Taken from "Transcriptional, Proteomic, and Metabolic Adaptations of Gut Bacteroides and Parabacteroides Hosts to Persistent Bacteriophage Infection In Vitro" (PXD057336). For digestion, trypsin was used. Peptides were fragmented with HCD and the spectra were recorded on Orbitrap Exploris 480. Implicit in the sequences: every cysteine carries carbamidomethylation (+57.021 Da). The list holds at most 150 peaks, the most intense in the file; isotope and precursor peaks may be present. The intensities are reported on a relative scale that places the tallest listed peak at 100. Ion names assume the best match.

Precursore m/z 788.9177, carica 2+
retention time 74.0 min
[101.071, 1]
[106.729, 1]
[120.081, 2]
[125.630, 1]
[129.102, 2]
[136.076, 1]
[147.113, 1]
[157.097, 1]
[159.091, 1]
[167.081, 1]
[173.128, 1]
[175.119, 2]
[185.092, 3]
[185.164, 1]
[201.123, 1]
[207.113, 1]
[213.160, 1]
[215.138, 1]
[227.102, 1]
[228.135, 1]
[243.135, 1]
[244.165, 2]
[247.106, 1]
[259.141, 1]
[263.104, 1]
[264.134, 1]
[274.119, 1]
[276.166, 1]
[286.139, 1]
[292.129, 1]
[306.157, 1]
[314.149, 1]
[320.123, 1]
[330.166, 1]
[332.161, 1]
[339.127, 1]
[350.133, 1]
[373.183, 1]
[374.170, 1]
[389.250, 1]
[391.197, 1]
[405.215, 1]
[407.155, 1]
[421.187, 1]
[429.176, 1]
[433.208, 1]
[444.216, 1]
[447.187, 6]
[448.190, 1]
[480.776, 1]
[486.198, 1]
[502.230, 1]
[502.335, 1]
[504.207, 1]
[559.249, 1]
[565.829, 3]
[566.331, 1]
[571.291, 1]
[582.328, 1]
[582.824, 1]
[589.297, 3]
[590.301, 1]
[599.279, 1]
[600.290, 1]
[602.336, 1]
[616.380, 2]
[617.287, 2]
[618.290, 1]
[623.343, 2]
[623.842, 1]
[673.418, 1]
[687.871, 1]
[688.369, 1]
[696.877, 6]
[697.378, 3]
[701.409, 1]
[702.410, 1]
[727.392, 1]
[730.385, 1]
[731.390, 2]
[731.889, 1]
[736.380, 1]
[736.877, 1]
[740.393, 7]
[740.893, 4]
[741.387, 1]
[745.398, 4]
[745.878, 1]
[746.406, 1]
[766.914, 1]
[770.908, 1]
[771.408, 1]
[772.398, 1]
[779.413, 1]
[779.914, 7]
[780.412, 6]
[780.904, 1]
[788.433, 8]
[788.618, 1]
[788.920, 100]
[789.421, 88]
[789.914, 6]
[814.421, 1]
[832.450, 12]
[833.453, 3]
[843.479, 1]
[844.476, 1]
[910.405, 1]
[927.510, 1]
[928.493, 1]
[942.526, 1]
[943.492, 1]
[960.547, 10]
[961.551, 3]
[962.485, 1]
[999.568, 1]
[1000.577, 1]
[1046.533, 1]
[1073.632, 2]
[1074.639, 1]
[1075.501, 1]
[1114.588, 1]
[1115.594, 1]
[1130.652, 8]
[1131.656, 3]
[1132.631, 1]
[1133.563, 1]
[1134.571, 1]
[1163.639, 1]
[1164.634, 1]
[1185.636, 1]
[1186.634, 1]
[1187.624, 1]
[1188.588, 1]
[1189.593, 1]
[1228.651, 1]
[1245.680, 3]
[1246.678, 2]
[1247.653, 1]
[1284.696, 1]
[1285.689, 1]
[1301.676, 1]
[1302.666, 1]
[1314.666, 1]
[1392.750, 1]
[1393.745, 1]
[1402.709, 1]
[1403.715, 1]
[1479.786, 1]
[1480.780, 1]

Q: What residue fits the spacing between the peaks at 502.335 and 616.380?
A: Peak-to-peak difference 114.045; matches asparagine (N), residue mass 114.043.

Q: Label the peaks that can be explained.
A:
175.119 → y1 +R
276.166 → y2 +T
389.250 → y3 +I
502.335 → y4 +I
616.380 → y5 +N
832.450 → y7 +SE
960.547 → y8 +K
480.776 → y8++
1073.632 → y9 +L
1130.652 → y10 +G
565.829 → y10++
1245.680 → y11 +D
623.343 → y11++
1392.750 → y12 +F
696.877 → y12++
1479.786 → y13 +S
740.393 → y13++
185.092 → b2 +PS
332.161 → b3 +F
447.187 → b4 +D
504.207 → b5 +G
617.287 → b6 +L
1075.501 → b10
1188.588 → b11 +I
1301.676 → b12 +I
1402.709 → b13 +T
259.141 → y2-NH3
942.526 → y8-H2O
1228.651 → y11-NH3
687.871 → y12-H2O++
731.390 → y13-H2O++
167.081 → b2-H2O
314.149 → b3-H2O
429.176 → b4-H2O
486.198 → b5-H2O
599.279 → b6-H2O
157.097 → a2
589.297 → a6
779.914 → prec-H2O++
788.920 → prec++
215.138 → int. IT
228.135 → int. NI
263.104 → int. FD
286.139 → int. DGL
320.123 → int. FDG
350.133 → int. SFD
407.155 → int. SFDG
433.208 → int. FDGL
120.081 → Imm-F
448.190 → b4 isotope
566.331 → y10++ isotope
590.301 → a6 isotope
618.290 → b6 isotope
623.842 → y11++ isotope
688.369 → y12-H2O++ isotope
697.378 → y12++ isotope
731.889 → y13-H2O++ isotope
740.893 → y13++ isotope
780.412 → prec-H2O++ isotope
789.421 → prec++ isotope
833.453 → y7 isotope
961.551 → y8 isotope
1074.639 → y9 isotope
1131.656 → y10 isotope
1189.593 → b11 isotope
1246.678 → y11 isotope
1393.745 → y12 isotope
1403.715 → b13 isotope
1480.780 → y13 isotope

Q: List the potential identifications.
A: PSFDGLKSENIITR (confidence 99%)

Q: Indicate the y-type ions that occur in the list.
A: y1, y2, y3, y4, y5, y7, y8, y9, y10, y11, y12 and y13.

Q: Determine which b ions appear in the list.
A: b2, b3, b4, b5, b6, b10, b11, b12 and b13.

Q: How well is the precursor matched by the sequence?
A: The expected m/z is 788.9201, making the error -3.1 ppm.

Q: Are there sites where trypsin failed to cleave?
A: 1 left uncut: after K7.